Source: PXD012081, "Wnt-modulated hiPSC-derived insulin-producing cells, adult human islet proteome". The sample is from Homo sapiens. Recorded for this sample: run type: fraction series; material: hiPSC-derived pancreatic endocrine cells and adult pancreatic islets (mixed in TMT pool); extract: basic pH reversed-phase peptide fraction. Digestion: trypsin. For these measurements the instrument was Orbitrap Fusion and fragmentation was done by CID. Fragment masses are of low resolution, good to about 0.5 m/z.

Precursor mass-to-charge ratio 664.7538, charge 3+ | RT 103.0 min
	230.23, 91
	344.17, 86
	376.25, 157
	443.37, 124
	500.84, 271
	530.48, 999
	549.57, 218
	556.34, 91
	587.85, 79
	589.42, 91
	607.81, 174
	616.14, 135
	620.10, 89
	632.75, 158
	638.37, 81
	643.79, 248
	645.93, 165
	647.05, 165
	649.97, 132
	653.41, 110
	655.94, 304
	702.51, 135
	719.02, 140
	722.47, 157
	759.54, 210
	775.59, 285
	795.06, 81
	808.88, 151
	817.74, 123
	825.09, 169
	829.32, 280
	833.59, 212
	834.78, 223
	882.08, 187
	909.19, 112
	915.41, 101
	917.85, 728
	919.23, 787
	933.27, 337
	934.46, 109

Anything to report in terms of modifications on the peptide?
Yes: a TMT 6/10/11-plex tag on the N-terminus, a TMT 6/10/11-plex tag on K7 and a TMT 6/10/11-plex tag on K11.

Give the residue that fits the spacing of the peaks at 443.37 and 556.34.
Taking the difference yields 112.97, in agreement with leucine or isoleucine (L/I), residue mass 113.08.

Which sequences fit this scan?
1. [TMT6plex]-NVLVYDK[TMT6plex]LNVK[TMT6plex] (prob. 99%)

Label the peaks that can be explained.
- y1+ +K[TMT6plex], 376.25
- y3+ +NV, 589.42
- y5++ +K[TMT6plex]L, 530.48
- y6++ +D, 587.85
- y8++ +VY, 719.02
- y9++ +L, 775.59
- y10++ +V, 825.09
- b1+ +[TMT6plex]-N, 344.17
- b2+ +V, 443.37
- b3+ +L, 556.34
- b6+ +VYD, 933.27
- b7++ +K[TMT6plex], 645.93
- b9++ +LN, 759.54
- b10++ +V, 808.88
- b4-NH3+, 638.37
- y4+ or b8++, 702.51
- b6+ iso1, 934.46